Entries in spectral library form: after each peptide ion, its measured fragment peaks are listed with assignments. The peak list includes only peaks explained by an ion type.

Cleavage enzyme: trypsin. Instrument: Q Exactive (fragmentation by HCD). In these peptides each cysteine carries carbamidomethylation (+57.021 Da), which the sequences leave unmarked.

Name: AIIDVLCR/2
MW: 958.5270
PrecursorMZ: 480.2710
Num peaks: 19
112.087 2 imm R-NH3
157.134 100 a2
175.119 11 y1
185.129 37 b2
201.123 7 internal ID-CO
215.104 3 internal DV
229.118 8 internal ID
274.120 3 internal LC
318.122 12 y2-NH3
328.187 6 internal IDV
335.150 5 y2
413.241 2 b4
431.209 7 y3-NH3
448.235 18 y3
547.302 53 y4
645.299 2 y5-NH3
662.330 81 y5
758.383 2 y6-NH3
775.413 87 y6
Estimated confidence: 99%

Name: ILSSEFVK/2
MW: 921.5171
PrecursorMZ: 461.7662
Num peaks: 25
102.055 3 imm E
120.081 6 imm F
129.103 7 y1-H2O
130.087 4 y1-NH3
147.113 13 y1
157.061 2 internal SS-H2O
173.129 2 internal LS-CO
175.072 4 internal SS
199.181 82 a2
201.123 4 internal LS
217.083 2 internal SE
227.175 18 b2
246.181 15 y2
277.119 4 internal EF
286.104 12 internal SSE-H2O
304.113 22 internal SSE
364.149 5 internal SEF
393.250 17 y3
417.199 3 internal LSSE
451.183 25 internal SSEF
522.292 4 y4
609.327 10 y5
678.346 3 y6-H2O
696.355 100 y6
809.440 39 y7
Estimated confidence: 99%

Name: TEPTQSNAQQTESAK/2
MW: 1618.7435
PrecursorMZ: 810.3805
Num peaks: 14
171.113 23 internal PT-CO
199.108 30 internal PT
203.103 31 a2
231.100 17 b2
305.181 25 y3
535.273 21 y5
695.331 100 y13++
791.379 21 y7
862.412 31 y8
976.463 43 y9
1063.485 51 y10
1191.547 26 y11
1292.586 25 y12
1389.643 33 y13
Estimated confidence: 99%

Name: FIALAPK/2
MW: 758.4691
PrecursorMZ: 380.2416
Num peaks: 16
120.081 100 imm F
129.103 7 y1-H2O
130.086 6 y1-NH3
147.113 9 y1
157.133 4 internal IA-CO
185.129 15 internal IA
226.156 13 y2-H2O
233.165 58 a2
244.166 84 y2
256.167 6 internal ALA
261.161 6 b2
315.203 20 y3
332.197 4 b3
428.285 8 y4
499.324 44 y5
612.407 9 y6
Estimated confidence: 99%

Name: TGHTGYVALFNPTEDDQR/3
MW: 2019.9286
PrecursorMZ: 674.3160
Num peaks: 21
110.072 18 imm H
120.081 95 imm F
136.076 16 imm Y
171.114 13 internal VA
175.118 8 y1
262.118 9 internal FN
296.137 8 b3
303.178 63 y2
418.210 14 y3
430.691 30 y7++
617.266 18 b6
662.265 16 y5
716.334 30 b7
763.317 29 y6
769.360 16 b8-H2O
787.375 61 b8
860.372 100 y7
882.444 9 b9-H2O
900.455 41 b9
974.414 28 y8
1121.473 9 y9
Estimated confidence: 99%

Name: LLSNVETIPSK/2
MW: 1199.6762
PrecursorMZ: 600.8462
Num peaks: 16
102.056 7 imm E
129.102 25 y1-H2O
130.086 10 y1-NH3
147.113 20 y1
199.180 81 a2
227.175 30 b2
234.144 8 y2
301.150 9 internal SNV
313.187 10 y3-H2O
331.198 100 y3
545.333 14 y5
656.364 10 b6
674.372 28 y6
773.442 11 y7
887.473 11 y8
974.516 47 y9
Estimated confidence: 99%